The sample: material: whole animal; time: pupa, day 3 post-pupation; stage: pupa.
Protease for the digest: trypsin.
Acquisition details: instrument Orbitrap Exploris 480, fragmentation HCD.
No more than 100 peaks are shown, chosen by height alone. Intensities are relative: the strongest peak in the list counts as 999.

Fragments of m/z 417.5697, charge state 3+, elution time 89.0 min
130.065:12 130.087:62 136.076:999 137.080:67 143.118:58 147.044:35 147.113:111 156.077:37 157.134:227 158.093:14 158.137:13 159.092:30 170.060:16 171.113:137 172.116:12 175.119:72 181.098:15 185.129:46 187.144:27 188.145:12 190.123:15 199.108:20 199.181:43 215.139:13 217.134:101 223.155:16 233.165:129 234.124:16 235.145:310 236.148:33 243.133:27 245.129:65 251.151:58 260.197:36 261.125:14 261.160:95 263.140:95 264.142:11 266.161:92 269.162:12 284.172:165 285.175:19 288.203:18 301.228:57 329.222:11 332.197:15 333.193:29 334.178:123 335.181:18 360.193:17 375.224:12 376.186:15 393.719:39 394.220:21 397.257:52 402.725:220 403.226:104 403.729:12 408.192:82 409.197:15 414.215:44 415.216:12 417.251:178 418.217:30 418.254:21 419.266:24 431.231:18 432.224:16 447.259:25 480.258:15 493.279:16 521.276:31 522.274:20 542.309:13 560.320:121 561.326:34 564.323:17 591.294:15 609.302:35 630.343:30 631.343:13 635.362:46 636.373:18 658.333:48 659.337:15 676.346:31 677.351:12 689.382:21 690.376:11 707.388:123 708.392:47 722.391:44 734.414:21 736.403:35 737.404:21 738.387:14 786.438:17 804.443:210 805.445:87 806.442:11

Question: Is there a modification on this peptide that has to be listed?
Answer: No, none.

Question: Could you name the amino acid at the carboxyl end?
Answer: Lysine, K.

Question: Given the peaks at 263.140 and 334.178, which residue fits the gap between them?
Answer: Delta = 71.038; match: alanine (A) (residue mass 71.037).

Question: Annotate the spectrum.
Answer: 136.076: Y immonium, 235.145: a2, 157.134: int. AL-CO, 402.725: y6++, 804.443: y6, 284.172: y2, 171.113: int. VA, 707.388: y5, 334.178: b3, 560.320: y4, 147.113: y1, 403.226: y6++ isotope, 263.140: b2, 266.161: y2-H2O, 805.445: y6 isotope, 408.192: int. PFY, 137.080: Y immonium isotope, 245.129: b2-H2O, 130.087: y1-NH3, 143.118: int. VA-CO, 251.151: int. LH, 397.257: y3, 658.333: int. PFYLH, 708.392: y5 isotope, 185.129: int. AL, 414.215: int. YLH, 561.326: y4 isotope, 236.148: a2 isotope, 521.276: int. LPFY, 447.259: b4, 419.266: a4, 285.175: y2 isotope, 335.181: b3 isotope, 223.155: int. LH-CO, 409.197: int. PFY isotope, 659.337: int. PFYLH isotope, 158.137: int. AL-CO isotope, 542.309: y4-H2O, 172.116: int. VA isotope, 403.729: y6++ 2nd isotope, 415.216: int. YLH isotope, 264.142: b2 isotope, 806.442: y6 2nd isotope

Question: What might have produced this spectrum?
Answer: YVALPFYLHK
Conf.: 99%